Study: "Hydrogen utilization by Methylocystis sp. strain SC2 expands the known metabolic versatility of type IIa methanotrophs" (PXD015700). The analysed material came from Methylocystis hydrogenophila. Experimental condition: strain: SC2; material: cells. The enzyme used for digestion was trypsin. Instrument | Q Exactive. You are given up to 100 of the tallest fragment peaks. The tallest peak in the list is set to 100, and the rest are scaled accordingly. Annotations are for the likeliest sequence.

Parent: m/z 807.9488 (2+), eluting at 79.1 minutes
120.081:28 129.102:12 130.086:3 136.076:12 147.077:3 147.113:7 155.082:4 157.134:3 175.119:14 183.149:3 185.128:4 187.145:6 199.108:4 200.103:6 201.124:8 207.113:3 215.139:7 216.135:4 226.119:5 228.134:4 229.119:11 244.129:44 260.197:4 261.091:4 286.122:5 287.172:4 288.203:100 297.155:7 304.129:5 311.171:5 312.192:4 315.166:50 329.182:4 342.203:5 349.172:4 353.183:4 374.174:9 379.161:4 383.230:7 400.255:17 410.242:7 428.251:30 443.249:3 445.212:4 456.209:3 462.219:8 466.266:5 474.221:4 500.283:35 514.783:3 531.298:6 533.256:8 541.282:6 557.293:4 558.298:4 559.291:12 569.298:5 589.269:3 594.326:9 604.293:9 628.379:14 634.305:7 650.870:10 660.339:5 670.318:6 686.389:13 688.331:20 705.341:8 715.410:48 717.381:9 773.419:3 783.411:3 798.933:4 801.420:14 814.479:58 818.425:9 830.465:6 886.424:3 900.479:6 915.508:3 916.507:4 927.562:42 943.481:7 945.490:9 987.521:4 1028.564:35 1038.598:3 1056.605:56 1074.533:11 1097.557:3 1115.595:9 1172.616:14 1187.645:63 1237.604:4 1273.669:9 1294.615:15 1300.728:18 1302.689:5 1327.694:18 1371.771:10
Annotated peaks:
- y1 +R, 175.119
- y2 +L, 288.203
- y4 +PD, 500.283
- y5 +K, 628.379
- y6 +S, 715.410
- y7 +V, 814.479
- y8 +I, 927.562
- y9 +E, 1056.605
- y10 +M, 1187.645
- y10 2+, 594.326
- y11 +L, 1300.728
- y11 2+, 650.870
- y12 +A, 1371.771
- y12 2+, 686.389
- b3 +SGV, 244.129
- b4 +A, 315.166
- b5 +L, 428.251
- b6 +M, 559.291
- b7 +E, 688.331
- b8 +I, 801.420
- b9 +V, 900.479
- b10 +S, 987.521
- b13 +KPD, 1327.694
- y9-H2O, 1038.598
- b3-H2O, 226.119
- b4-H2O, 297.155
- b5-H2O, 410.242
- b6-H2O, 541.282
- b7-H2O, 670.318
- b8-H2O, 783.411
- a3, 216.135
- a4, 287.172
- a5, 400.255
- a6, 531.298
- a7, 660.339
- a8, 773.419
- internal-AL-CO, 157.134
- internal-AL, 185.128
- internal-GVA, 228.134
- internal-ME, 261.091
- internal-LME, 374.174
- internal-ALME, 445.212
Interpretation: SGVALMEIVSKPDLR
Conf.: firm
Chemical formula: C70H123N19O22S
Calculated monoisotopic mass: 1613.8811 Da
Backbone bonds with an ion: 11 of 14
Source protein: Aspartyl/glutamyl-tRNA(Asn/Gln) amidotransferase subunit B (gatB, A0ABX6EMG2)
Residues: 162-176
Precursor neutral mass: 1613.883 Da
Residues the ladder does not order: S1-V3, P12-D13
Further peaks fit a co-eluting peptide: LDLTGSPILAGEVSDK [z=2] - y1 147.113, b2 229.119, b3 342.203, y3 349.172, b4 443.249, y6 634.305, y7 705.341, y8 818.425, y10 1028.564, y11 1115.595, y12 1172.616, y13 1273.669